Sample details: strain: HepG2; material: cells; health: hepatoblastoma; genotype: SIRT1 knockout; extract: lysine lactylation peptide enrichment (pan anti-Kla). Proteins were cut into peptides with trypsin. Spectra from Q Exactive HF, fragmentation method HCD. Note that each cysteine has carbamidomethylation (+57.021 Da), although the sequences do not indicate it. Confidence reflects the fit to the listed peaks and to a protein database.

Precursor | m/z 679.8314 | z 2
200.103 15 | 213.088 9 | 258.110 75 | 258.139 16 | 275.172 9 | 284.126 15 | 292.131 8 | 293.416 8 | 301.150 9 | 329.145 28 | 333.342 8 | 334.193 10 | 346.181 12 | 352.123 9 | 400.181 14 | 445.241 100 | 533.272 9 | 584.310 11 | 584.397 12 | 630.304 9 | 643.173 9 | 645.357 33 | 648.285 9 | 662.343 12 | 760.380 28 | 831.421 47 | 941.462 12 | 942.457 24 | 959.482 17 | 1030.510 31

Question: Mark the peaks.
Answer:
445.241	y4
645.357	y5
760.380	y6
831.421	y7
959.482	y8
1030.510	y9
258.110	b3
329.145	b4
400.181	b5
941.462	y8-H2O
942.457	y8-NH3
301.150	a4
200.103	internal AQ

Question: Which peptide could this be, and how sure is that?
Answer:
* GEAAAQADK(+72.02)PNSK (0.90)

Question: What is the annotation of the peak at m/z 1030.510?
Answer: At m/z 1030.510 the ion is y9, which denotes the last 9 residues (AQADKPNSK), charge 1+.

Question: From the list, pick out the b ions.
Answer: b3, b4 and b5.

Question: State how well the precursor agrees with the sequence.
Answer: The error is +0.6 ppm, given a calculated m/z of 679.8310.